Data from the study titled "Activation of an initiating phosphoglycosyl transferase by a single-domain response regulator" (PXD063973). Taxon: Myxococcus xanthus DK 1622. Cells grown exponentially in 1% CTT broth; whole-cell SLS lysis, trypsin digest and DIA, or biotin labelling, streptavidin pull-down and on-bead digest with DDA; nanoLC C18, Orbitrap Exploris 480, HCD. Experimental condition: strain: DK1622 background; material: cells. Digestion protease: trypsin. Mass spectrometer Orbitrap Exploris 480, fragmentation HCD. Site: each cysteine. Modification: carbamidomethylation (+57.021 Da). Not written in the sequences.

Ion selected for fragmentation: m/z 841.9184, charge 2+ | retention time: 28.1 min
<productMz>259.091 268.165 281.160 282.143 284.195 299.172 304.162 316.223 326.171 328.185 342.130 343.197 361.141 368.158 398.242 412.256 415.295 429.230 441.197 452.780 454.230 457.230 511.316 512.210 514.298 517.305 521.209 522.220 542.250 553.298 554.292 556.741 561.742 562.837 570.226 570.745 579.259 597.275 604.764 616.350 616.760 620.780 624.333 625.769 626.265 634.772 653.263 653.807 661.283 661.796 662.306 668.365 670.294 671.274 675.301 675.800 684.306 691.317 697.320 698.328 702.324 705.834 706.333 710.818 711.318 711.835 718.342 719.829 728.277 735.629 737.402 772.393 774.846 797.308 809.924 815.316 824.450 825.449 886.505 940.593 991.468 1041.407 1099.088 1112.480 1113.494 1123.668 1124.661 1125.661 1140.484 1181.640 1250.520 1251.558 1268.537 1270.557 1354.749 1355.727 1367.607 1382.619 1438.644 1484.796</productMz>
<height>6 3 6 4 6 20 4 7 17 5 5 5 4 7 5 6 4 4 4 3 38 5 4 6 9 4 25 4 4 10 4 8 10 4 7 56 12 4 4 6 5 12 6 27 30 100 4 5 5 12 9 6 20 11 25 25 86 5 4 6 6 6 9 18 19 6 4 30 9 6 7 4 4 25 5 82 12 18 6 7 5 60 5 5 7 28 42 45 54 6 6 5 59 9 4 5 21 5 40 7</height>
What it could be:
  THESDTGSPEVQVALL - confident
Modifications: none; Calculated mass: 1681.8159 Da; Precursor mass error: +3.8 ppm; Bond coverage: 8 of 15; Taxon: Myxococcus xanthus; Peptide ends: one end was not made by the enzyme; Order taken from the database: T1-E3, S4-G7, P9-E10
Peak assignments: y3 +ALL 316.223, y4 +V 415.295, b3 +THE 368.158, b7 728.277, b8 +S 815.316, b10 +PE 1041.407, b10^2 521.209, b11 +V 1140.484, b11^2 570.745, b12 +Q 1268.537, b12^2 634.772, b13 +V 1367.607, b13^2 684.306, b14 +A 1438.644, b14^2 719.829, b8-18 797.308, b10-18^2 512.210, b11-18^2 561.742, b12-18 1250.520, b12-18^2 625.769, b12-17^2 626.265, b13-18^2 675.301, b13-17^2 675.800, b14-18^2 710.818, b14-17^2 711.318, a11 1112.480, int(VAL) 284.195, int(QVA) 299.172, int(PEV) 326.171, int(VQVA) 398.242, int(QVAL) 412.256, int(PEVQ) 454.230, int(PEVQV) 553.298, int(PEVQVA) 624.333